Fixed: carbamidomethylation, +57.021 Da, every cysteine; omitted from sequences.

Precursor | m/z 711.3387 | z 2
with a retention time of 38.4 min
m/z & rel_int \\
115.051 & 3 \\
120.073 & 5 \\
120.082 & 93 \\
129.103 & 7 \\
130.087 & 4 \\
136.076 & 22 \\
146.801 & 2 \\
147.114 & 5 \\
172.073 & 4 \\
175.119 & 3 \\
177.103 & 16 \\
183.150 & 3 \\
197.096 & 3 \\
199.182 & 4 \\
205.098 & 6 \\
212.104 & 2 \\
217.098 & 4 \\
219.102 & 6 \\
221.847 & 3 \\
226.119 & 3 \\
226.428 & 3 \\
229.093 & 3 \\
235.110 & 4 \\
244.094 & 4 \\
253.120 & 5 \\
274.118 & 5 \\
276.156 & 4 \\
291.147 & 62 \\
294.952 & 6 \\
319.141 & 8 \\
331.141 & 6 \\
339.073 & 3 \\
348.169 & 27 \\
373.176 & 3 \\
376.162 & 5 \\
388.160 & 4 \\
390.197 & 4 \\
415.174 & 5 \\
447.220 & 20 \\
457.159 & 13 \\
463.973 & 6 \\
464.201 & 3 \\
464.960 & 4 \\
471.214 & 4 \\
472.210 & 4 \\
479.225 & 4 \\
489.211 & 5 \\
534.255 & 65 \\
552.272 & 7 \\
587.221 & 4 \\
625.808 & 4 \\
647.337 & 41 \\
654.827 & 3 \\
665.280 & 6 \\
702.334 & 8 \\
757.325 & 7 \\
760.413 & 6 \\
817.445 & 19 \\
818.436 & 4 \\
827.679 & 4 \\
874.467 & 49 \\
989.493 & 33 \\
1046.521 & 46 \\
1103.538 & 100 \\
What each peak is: 147.114 is y1, 276.156 is y2, 390.197 is y3, 447.220 is y4, 534.255 is y5, 647.337 is y6, 817.445 is y8, 874.467 is y9, 989.493 is y10, 1046.521 is y11, 1103.538 is y12, 552.272 is y12²⁺, 625.808 is y13²⁺, 115.051 is b2, 172.073 is b3, 319.141 is b4, 376.162 is b5, 129.103 is y1-H2O, 130.087 is y1-NH3, 373.176 is y3-NH3, 415.174 is b6-H2O, 587.221 is b8-H2O, 757.325 is b10-H2O, 291.147 is a4, 348.169 is a5, 702.334 is precursor-H2O²⁺, 177.103 is int GF-CO, 205.098 is int GF, 244.094 is int NE, 120.082 is imm. F
Suggested sequence: GGGFGGDGGLLSGNEK (high)
PTMs: none
Error: +3.2 ppm
Explained intensity: 80%
Bond coverage: 13 of 15
Source protein: Keratin, type I cytoskeletal 10 (KRT10, P13645)
Location: 132-147
Species: Homo sapiens
Observed mass: 1420.663 Da
Residues whose order the peaks leave open: G9-L10

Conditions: Sample source (organism): Homo sapiens. The fragments were produced by HCD.